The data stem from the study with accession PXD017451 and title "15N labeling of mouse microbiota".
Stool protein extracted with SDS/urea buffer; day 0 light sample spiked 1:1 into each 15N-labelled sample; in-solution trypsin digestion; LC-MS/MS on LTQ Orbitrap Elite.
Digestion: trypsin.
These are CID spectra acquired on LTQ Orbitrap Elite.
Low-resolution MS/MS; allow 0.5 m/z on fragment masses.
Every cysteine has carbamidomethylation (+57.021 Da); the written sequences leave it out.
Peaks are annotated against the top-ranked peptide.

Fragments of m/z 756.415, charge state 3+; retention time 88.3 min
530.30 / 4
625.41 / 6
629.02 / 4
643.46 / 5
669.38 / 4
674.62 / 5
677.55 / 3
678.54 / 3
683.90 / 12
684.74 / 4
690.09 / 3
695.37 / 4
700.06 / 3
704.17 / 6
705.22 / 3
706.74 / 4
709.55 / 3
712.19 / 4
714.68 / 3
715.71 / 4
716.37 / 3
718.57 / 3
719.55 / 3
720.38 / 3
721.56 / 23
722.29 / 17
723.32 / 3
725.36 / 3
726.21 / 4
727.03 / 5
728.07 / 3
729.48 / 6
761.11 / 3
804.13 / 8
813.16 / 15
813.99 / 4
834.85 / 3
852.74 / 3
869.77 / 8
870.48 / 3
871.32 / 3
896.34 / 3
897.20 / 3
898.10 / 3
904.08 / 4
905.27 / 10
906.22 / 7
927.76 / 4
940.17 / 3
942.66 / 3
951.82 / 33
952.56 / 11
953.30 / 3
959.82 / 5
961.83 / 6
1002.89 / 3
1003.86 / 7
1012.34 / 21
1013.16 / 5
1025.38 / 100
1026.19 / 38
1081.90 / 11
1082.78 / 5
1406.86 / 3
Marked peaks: 729.48 (y6), 813.16 (y14++), 869.77 (y15++ +I), 905.27 (y16++ +A), 961.83 (y17++ +L), 1012.34 (y18++ +T), 530.30 (b5), 643.46 (b6 +I), 951.82 (b17++), 1025.38 (b18++ +F), 683.90 (b18+++), 721.56 (b19+++ +L), 804.13 (y14-H2O++), 952.56 (y17-H2O++), 1081.90 (b19++ or b10)
Peptide call: MITLAIPVNKPGRFESFFLS
Confidence: 99%
Modified residues: none; Molecular formula: C107H167N25O27S; Calculated mass: 2266.2184 Da; Matched intensity: 54%; Cleavages seen: 9 of 19